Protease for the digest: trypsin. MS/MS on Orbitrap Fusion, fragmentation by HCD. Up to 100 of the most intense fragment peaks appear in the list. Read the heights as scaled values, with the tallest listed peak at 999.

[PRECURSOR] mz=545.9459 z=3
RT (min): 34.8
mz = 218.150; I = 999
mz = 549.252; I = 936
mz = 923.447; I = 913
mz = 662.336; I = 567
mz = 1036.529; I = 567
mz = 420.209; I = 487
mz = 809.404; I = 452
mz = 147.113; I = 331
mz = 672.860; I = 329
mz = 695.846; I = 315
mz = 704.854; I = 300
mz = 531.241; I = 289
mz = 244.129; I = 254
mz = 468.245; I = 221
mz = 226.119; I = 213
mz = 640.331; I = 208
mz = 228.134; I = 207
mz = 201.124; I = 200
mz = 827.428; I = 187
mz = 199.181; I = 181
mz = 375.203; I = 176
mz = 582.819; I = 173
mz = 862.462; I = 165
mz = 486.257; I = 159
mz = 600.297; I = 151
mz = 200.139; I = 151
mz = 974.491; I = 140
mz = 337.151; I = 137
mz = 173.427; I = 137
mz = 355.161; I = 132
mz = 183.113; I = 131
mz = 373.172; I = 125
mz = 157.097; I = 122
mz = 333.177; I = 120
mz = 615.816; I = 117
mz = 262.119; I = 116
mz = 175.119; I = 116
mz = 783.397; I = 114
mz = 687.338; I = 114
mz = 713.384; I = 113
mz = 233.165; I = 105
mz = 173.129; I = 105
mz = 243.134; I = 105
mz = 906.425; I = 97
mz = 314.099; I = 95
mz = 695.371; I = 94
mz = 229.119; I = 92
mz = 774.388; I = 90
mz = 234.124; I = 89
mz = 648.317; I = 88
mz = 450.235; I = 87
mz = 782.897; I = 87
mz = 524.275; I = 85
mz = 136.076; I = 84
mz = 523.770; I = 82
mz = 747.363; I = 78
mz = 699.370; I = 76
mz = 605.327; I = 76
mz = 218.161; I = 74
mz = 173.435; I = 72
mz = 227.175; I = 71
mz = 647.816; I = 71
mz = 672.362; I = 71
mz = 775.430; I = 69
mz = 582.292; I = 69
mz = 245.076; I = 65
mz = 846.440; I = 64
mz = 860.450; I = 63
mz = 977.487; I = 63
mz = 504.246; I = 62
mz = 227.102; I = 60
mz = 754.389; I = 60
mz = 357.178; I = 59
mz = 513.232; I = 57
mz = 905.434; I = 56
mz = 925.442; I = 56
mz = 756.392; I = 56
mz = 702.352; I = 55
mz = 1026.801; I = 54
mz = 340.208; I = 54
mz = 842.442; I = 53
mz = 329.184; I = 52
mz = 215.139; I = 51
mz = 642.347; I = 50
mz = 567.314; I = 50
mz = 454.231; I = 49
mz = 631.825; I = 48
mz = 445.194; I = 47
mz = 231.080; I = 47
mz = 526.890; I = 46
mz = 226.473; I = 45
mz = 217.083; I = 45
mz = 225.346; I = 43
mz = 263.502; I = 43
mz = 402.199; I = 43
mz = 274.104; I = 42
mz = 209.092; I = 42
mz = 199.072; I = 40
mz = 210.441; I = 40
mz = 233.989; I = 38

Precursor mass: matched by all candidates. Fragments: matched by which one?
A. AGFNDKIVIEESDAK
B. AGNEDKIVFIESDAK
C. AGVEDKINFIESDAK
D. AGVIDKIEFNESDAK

The answer is AGVEDKINFIESDAK, option C. Matched b and y ions by option: 7 for A, 11 for B, 20 for C and 10 for D.

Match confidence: almost certain, 99%
Explained peaks:
y1	147.113
y2	218.150
y3	333.177
y4	420.209
y5	549.252
y6	662.336
y7	809.404
y8	923.447
y9	1036.529
y10^2+	582.819
y11^2+	640.331
y12^2+	704.854
y13^2+	754.389
y14^2+	782.897
b3	228.134
b4	357.178
b6	600.297
b7	713.384
b8	827.428
b9	974.491
y2-NH3	201.124
y4-H2O	402.199
y5-H2O	531.241
y8-H2O	905.434
y8-NH3	906.425
y12-H2O^2+	695.846
y14-NH3^2+	774.388
b6-H2O	582.292
b7-H2O	695.371
a3	200.139
a4	329.184
int(GV)	157.097
int(ES-H2O)	199.072
int(IE-CO)	215.139
int(ES)	217.083
int(VE)	229.119
int(NF-CO)	234.124
int(IE)	243.134
int(DK)	244.129
int(ED)	245.076
int(NF)	262.119
int(SDA)	274.104
int(EDK-H2O)	355.161
int(EDK)	373.172
int(INF)	375.203
int(IESD)	445.194
int(EDKI)	486.257
int(NFIE)	504.246
y14^2+ isotope	783.397